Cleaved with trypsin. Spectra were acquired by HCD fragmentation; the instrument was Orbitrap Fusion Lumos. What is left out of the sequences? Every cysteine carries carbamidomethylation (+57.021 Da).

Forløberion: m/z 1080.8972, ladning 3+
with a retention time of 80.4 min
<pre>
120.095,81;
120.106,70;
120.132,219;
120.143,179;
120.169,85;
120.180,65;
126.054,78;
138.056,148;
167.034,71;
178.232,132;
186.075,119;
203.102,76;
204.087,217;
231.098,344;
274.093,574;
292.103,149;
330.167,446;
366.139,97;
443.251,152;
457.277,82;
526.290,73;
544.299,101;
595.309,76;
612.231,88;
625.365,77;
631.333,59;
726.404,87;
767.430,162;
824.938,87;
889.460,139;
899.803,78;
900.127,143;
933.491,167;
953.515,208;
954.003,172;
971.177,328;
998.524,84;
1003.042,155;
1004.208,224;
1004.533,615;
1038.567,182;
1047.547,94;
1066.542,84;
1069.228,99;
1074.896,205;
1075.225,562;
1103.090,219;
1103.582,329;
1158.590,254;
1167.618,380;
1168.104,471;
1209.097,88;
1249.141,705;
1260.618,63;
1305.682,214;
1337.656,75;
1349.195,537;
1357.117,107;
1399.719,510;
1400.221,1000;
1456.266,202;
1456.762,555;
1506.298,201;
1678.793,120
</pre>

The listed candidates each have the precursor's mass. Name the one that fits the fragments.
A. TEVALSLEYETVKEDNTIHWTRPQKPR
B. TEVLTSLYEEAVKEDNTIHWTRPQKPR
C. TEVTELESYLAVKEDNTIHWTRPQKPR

Answer: B
b and y ion matches: 8 for A, 18 for B and 9 for C.

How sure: 99%
Assignments: a2 203.102, b2 231.098, b3 330.167, b4 443.251, b5-H2O 526.290, b5 544.299, b6 631.333, b7-H2O 726.404, y12^2 767.430, y13^2 824.938, y14^2 889.460, y15^2 953.515, y24^3 971.177, y16^2 1003.042, y17^2 1038.567, precursor-H2O^3 1074.896, precursor-NH3^3 1075.225, y18^2 1103.090, y19-H2O^2 1158.590, y19^2 1167.618, y20^2 1249.141, y21^2 1305.682, y22^2 1349.195, y23^2 1399.719, y23^2 M+1 1400.221, y24^2 1456.266, y24^2 M+1 1456.762